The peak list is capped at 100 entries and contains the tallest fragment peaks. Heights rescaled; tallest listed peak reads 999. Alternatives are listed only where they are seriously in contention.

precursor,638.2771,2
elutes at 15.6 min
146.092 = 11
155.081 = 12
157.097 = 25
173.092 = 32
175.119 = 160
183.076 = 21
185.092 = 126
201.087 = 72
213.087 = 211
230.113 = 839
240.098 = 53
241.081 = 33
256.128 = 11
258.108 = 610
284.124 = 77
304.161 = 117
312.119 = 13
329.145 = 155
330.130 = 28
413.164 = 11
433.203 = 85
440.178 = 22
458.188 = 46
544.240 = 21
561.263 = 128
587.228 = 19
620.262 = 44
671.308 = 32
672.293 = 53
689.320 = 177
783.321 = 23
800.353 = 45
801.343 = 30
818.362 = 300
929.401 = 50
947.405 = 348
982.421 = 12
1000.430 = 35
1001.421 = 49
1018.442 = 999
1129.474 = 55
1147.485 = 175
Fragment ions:
* 155.081 = int(PG)
* 173.092 = int(EA-CO)
* 175.119 = y1
* 183.076 = int(EA-H2O)
* 185.092 = int(DP-CO)
* 201.087 = int(EA)
* 213.087 = int(DP)
* 230.113 = a2
* 240.098 = b2-H2O
* 258.108 = b2
* 304.161 = y2
* 312.119 = int(AEE-H2O)
* 329.145 = b3
* 330.130 = int(AEE)
* 433.203 = y3
* 544.240 = y5-NH3
* 561.263 = y5
* 929.401 = y9-H2O
* 947.405 = y9
* 1000.430 = y10-H2O
* 1001.421 = y10-NH3
* 1018.442 = y10
* 1129.474 = y11-H2O
* 1147.485 = y11
Peptide candidates:
1. [+57.0215]-AEASSDPGAEER: 0.80

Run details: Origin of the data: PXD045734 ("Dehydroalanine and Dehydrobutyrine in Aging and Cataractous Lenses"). Origin (species): Homo sapiens. Experimental condition: material: lens fiber cells; extract: urea-insoluble fraction; lens region: inner nucleus. The sample was digested using trypsin. How were the spectra acquired? On Q Exactive, using HCD.